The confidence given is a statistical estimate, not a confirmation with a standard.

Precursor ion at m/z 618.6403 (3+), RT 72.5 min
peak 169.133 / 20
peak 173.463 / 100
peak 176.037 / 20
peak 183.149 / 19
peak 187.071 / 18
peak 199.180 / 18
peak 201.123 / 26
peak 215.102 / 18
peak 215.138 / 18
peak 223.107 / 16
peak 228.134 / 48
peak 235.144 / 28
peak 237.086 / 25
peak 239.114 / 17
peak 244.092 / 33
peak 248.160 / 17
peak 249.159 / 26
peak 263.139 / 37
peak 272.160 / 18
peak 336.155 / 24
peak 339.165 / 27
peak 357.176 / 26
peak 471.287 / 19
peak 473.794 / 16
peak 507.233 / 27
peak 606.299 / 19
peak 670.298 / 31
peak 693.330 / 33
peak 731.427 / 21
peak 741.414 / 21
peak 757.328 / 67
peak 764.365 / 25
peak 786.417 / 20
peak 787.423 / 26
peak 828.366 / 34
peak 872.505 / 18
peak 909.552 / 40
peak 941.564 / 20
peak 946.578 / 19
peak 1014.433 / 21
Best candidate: ENLITGLVDAASYNM[+15.9949]AR (tentative); ENLLTGLVDAASYNM[+15.9949]AR (tentative)
Measured neutral mass: 1852.899 Da
Peak annotations under the best match: y6+ 757.33; y7+ 828.37; y6-CH4SO+ 693.33; b2+ 244.09; y5+ 670.30; y4+ 507.23; b3-H2O+ 339.17; b3+ 357.18; y7-CH4SO+ 764.37; b7+ 741.41; y9+ 1014.43; y5-CH4SO+ 606.30; int(ITG) 272.16

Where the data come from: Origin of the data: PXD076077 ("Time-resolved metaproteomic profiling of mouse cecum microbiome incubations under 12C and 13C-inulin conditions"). Proteolysis was carried out with trypsin. The instrument in this experiment was Orbitrap Fusion; ions were fragmented by HCD.